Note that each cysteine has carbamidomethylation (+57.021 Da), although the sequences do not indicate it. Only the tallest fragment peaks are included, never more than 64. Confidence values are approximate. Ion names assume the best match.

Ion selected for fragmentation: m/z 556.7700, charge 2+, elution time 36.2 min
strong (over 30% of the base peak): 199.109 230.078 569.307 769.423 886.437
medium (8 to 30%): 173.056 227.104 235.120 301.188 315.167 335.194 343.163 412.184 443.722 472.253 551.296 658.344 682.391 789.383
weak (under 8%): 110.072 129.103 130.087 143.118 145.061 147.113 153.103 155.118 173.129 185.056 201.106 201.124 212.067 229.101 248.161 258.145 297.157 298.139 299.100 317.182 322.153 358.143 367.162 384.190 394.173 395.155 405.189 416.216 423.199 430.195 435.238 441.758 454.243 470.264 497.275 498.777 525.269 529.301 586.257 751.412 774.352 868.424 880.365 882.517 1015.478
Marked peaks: y1 +K 147.11, y3 +GP 301.19, y4 +D 416.22, y5 +L 529.30, y6 +E 658.34, y7 +M 789.38, y8 +P 886.44, y8++ 443.72, y9 +E 1015.48, b2 +PE 227.10, y1-H2O 129.10, y1-NH3 130.09, y8-H2O 868.42, a2 199.11, int. EPM 358.14, int. PMELD 586.26
What it could be: {"PEPMELDGPK": 0.99}
PTMs: none | Formula: C48H77N11O17S | Calculated mass: 1111.5220 Da | Explained intensity: 35% | Cleavages seen: 8 of 9 | Source protein: Signal transducer and activator of transcription 1-alpha/beta (STAT1, P42224) | Residues: 688-697 | Protein's organism: Homo sapiens | Observed mass: 1111.525 Da

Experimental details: Sample species: Homo sapiens. These are HCD spectra.